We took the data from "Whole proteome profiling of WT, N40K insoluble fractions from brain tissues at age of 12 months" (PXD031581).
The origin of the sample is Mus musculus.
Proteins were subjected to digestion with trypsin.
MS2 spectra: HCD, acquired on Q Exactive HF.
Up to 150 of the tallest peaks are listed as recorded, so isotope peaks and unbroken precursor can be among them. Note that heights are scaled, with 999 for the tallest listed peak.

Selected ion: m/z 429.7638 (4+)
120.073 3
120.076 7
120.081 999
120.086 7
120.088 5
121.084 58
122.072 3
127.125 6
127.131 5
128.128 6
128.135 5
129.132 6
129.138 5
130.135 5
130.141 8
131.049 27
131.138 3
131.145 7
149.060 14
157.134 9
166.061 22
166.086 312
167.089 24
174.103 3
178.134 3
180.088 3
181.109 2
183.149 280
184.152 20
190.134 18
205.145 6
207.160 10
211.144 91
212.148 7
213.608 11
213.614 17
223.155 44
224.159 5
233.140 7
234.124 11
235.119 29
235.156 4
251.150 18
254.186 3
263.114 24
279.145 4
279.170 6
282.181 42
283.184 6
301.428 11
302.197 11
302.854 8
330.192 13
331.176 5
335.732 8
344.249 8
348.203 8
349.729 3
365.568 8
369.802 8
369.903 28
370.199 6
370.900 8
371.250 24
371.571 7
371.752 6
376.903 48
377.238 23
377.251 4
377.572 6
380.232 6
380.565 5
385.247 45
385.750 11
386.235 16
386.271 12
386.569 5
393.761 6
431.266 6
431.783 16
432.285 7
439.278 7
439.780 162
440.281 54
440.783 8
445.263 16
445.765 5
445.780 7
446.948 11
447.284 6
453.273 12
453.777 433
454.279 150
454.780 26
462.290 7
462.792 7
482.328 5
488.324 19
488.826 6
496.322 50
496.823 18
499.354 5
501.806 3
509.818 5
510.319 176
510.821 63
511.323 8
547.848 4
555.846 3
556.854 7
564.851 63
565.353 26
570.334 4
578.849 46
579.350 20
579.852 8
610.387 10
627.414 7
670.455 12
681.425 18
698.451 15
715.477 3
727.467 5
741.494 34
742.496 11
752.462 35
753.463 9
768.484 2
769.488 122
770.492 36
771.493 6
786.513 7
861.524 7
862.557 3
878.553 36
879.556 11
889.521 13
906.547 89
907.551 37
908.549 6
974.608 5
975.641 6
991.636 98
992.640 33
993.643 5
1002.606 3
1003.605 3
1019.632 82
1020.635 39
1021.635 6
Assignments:
120.081  immonium F
121.084  immonium F+i
127.125  reporter ion
127.131  reporter ion
128.128  reporter ion
128.135  reporter ion
129.132  reporter ion
129.138  reporter ion
130.135  reporter ion
130.141  reporter ion
131.138  reporter ion
131.145  reporter ion
166.086  y1
167.089  y1+i
183.149  int. PI-CO
184.152  int. PI-CO+i
211.144  int. PI
212.148  int. PI+i
223.155  int. HL-CO
224.159  int. HL-CO+i
235.119  int. HP
251.150  int. HL
279.170  y2
282.181  int. PIA
283.184  int. PIA+i
302.854  b6³⁺
348.203  int. LHP
349.729  b4²⁺
385.247  b5²⁺
385.750  b5²⁺+i
386.235  b8³⁺
386.271  b1
386.569  b8³⁺+i
445.263  b6-NH3²⁺
445.765  b6-NH3²⁺+i
453.777  b6²⁺
454.279  b6²⁺+i
454.780  b6²⁺+2i
482.328  b2-NH3
499.354  b2
501.806  b7-NH3²⁺
510.319  b7²⁺
510.821  b7²⁺+i
511.323  b7²⁺+2i
570.334  b8-NH3²⁺
578.849  b8²⁺
579.350  b8²⁺+i
579.852  b8²⁺+2i
610.387  b3-NH3
627.414  b3
670.455  a4
681.425  b4-NH3
698.451  b4
741.494  a5
742.496  a5+i
752.462  b5-NH3
753.463  b5-NH3+i
769.488  b5
770.492  b5+i
771.493  b5+2i
878.553  a6
879.556  a6+i
889.521  b6-NH3
906.547  b6
907.551  b6+i
908.549  b6+2i
991.636  a7
992.640  a7+i
993.643  a7+2i
1002.606  b7-NH3
1003.605  b7-NH3+i
1019.632  b7
1020.635  b7+i
1021.635  b7+2i
Assignment: (tmt)-RLQAAHLHPIAIF
Confidence: 99%
Calculated monoisotopic mass: 1715.0198 Da; Error: +3.7 ppm; Intensity explained: 79%; Bonds covered: 10 of 12; Protein match: Disks large homolog 4 (Dlg4, Q62108); Residues: 637-649; Cleavage: one end was not made by the enzyme; Residues whose order the peaks leave open: P9-A11